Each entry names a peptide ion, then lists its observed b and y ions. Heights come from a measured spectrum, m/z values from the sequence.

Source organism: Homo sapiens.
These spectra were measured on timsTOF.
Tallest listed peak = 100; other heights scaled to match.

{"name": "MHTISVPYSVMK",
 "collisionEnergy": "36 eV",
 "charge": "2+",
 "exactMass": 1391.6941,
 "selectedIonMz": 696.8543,
 "mz": [269.1067,278.1533,370.1544,464.2537,483.2384,570.2704,627.3171,669.3389,724.3698,823.4382,910.4703,929.4550,1016.4870,1023.5543,1115.5554,1124.6021,1246.5958,1261.6609],
 "intensity": [100,38,26,35,51,54,54,56,63,22,37,29,23,36,43,65,23,37],
 "assignment": ["b2","y2","b3","y4","b4","b5","y5","b6","y6","y7","y8","b8","b9","y9","b10","y10","b11","y11"]}

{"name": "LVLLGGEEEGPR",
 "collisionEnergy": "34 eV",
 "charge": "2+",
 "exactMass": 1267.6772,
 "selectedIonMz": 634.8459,
 "mz": [213.1598,326.2438,329.1932,439.3279,458.2358,496.3493,587.2784,716.3210,773.3424,830.3639,940.4986,943.4479,997.5201,1056.5320,1155.6005],
 "intensity": [18,62,10,15,14,14,21,9,37,100,7,36,11,58,14],
 "assignment": ["b2","b3","y3","b4","y4","b5","y5","y6","y7","y8","b9","y9","b10","y10","y11"]}

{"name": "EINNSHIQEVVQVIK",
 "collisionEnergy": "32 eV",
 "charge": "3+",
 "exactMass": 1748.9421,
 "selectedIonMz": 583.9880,
 "mz": [260.1969,357.1768,359.2653,487.3239,586.3923,596.8561,640.3721,685.4607,697.3936,745.8835,754.4150,808.3948,814.5033,942.5619,1055.6459,1164.5643],
 "intensity": [34,24,45,36,38,34,37,20,29,61,100,34,44,55,24,32],
 "assignment": ["y2","b3","y3","y4","y5","y10 2+","y11 2+","y6","y12 2+","b13 2+","y13 2+","b7","y7","y8","y9","b10"]}

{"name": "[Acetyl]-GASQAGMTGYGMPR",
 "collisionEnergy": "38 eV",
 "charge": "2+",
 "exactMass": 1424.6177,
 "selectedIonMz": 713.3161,
 "mz": [272.1717,386.1670,457.2041,460.2337,514.2256,623.2970,680.3185,781.3661,912.4066,969.4281,1023.4200,1040.4652,1168.5238,1255.5558],
 "intensity": [78,70,79,60,45,37,100,84,89,73,43,70,23,37],
 "assignment": ["y2","b4","b5","y4","b6","y5","y6","y7","y8","y9","b11","y10","y11","y12"]}

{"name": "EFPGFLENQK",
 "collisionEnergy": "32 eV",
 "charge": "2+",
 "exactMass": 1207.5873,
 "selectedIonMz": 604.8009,
 "mz": [277.1183,431.1925,518.2569,631.3409,691.3450,778.4094,835.4308,932.4836],
 "intensity": [85,62,91,61,56,70,61,100],
 "assignment": ["b2","b4","y4","y5","b6","y6","y7","y8"]}

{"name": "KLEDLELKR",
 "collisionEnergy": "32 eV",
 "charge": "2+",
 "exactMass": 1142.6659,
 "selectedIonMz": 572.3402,
 "mz": [486.2558,545.3406,658.4246,728.3825,773.4516,841.4666,902.4942,969.5615,1015.5782],
 "intensity": [100,73,44,33,26,17,53,28,54],
 "assignment": ["b4","y4","y5","b6","y6","b7","y7","b8","y8"]}

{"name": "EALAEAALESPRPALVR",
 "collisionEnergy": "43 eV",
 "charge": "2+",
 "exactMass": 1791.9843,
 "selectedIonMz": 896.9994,
 "mz": [274.1874,314.1711,385.2082,514.2507,585.2878,656.3250,769.4091,808.5152,895.5472,898.4517,1024.5898,1137.6738,1238.6376,1592.9119,1618.8799],
 "intensity": [68,60,23,31,51,45,52,34,50,30,47,100,23,64,27],
 "assignment": ["y2","b3","b4","b5","b6","b7","b8","y7","y8","b9","y9","y10","b12","y15","b16"]}

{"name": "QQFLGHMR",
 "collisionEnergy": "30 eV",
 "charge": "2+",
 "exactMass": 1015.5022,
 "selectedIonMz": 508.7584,
 "mz": [257.1244,306.1594,404.1928,443.2184,500.2398,517.2769,613.3239,711.3573,760.3923,842.3978,888.4509],
 "intensity": [5,11,15,16,100,6,20,12,34,6,17],
 "assignment": ["b2","y2","b3","y3","y4","b4","y5","b6","y6","b7","y7"]}

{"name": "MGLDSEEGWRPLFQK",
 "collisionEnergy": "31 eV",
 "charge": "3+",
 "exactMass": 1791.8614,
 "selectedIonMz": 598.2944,
 "mz": [302.1533,422.2398,504.2122,516.2929,535.3239,580.8142,632.3766,633.2549,645.3355,686.3217,688.8515,746.3650,788.4777,802.9070,831.4177,974.5571,1031.5785,1161.4994,1491.7227],
 "intensity": [39,53,79,45,60,53,42,23,28,24,78,78,22,76,79,45,29,100,30],
 "assignment": ["b3","y3","b5","y8 2+","y4","y9 2+","y5","b6","y10 2+","b12 2+","y11 2+","y12 2+","y6","y13 2+","y14 2+","y7","y8","b10","y12"]}

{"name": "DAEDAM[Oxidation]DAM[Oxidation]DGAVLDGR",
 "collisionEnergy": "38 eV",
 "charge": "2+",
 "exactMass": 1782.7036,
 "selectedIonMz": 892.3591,
 "mz": [347.1674,431.1409,460.2514,502.1780,559.3198,649.2134,687.3784,764.2404,802.4053,949.4407,1225.3983,1282.5402,1324.4668,1353.5773,1437.5508,1552.5778],
 "intensity": [100,66,78,82,33,46,41,36,89,56,54,61,52,39,41,29],
 "assignment": ["y3","b4","y4","b5","y5","b6","y7","b7","y8","y9","b12","y12","b13","y13","b14","b15"]}

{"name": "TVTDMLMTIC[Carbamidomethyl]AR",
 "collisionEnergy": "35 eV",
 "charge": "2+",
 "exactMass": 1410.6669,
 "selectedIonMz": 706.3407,
 "mz": [302.1711,406.1867,417.1980,519.2708,548.2385,620.3185,661.3226,751.3589,792.3630,864.4430,893.4107,995.4835,1110.5104,1211.5581],
 "intensity": [8,26,17,18,17,41,14,100,17,46,9,11,23,11],
 "assignment": ["b3","y3","b4","y4","b5","y5","b6","y6","b7","y7","b8","y8","y9","y10"]}

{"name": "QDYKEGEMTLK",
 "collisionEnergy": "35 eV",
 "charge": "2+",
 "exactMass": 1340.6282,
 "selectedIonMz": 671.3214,
 "mz": [244.0928,361.2445,407.1561,492.2850,678.3491,807.3917,850.3577,935.4866,981.3983,1082.4459,1098.5499],
 "intensity": [60,52,33,41,24,100,18,16,73,24,26],
 "assignment": ["b2","y3","b3","y4","y6","y7","b7","y8","b8","b9","y9"]}

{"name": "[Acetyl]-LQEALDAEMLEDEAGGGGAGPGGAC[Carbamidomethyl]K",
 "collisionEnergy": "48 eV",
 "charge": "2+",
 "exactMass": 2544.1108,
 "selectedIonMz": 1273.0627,
 "mz": [435.2020,492.2235,646.2977,712.3512,717.3348,831.3777,888.3992,945.4207,1016.4578,1043.4714,1156.5554,1260.5273,1389.5699],
 "intensity": [52,100,63,48,38,54,66,38,29,44,54,59,71],
 "assignment": ["y4","y5","y7","b6","y8","y10","y11","y12","y13","b9","b10","y15","y16"]}

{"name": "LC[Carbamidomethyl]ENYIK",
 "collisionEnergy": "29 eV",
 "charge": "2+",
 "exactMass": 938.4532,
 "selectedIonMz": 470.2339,
 "mz": [260.1969,274.1220,403.1646,423.2602,517.2075,537.3031,666.3457,680.2708,826.3763],
 "intensity": [35,19,9,13,18,38,40,35,100],
 "assignment": ["y2","b2","b3","y3","b4","y4","y5","b5","y6"]}